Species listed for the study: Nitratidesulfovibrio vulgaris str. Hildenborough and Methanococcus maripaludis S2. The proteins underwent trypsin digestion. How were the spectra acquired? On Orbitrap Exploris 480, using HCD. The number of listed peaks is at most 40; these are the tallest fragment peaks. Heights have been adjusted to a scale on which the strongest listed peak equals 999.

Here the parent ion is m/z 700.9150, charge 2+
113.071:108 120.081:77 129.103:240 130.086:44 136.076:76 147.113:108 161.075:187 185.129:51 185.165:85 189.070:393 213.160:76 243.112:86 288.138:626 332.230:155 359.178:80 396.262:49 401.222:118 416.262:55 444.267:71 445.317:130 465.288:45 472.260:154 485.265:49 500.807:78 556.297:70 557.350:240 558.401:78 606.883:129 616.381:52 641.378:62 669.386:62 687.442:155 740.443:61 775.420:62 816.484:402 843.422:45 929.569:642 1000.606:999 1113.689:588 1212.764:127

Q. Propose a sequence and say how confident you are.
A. GMVLALEEILGKK
Assignment confidence: 0.99

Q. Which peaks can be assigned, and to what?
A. y1-H2O 129.10, y1-NH3 130.09, y1 147.11, a2 161.08, internal LA 185.13, internal VL-CO 185.17, b2 189.07, internal VL 213.16, b3 288.14, y3 332.23, b4 401.22, a5 444.27, y4 445.32, y8^2+ 465.29, b5 472.26, internal LEEI 485.27, y9^2+ 500.81, y10^2+ 557.35, y5 558.40, y11^2+ 606.88, y6 687.44, y7 816.48, b8 843.42, y8 929.57, y9 1000.61, y10 1113.69, y11 1212.76

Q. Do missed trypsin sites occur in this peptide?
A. The count is 1, after K12.

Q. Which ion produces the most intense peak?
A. The ion y9 accounts for m/z 1000.606: the last 9 residues (ALEEILGKK), charge 1+.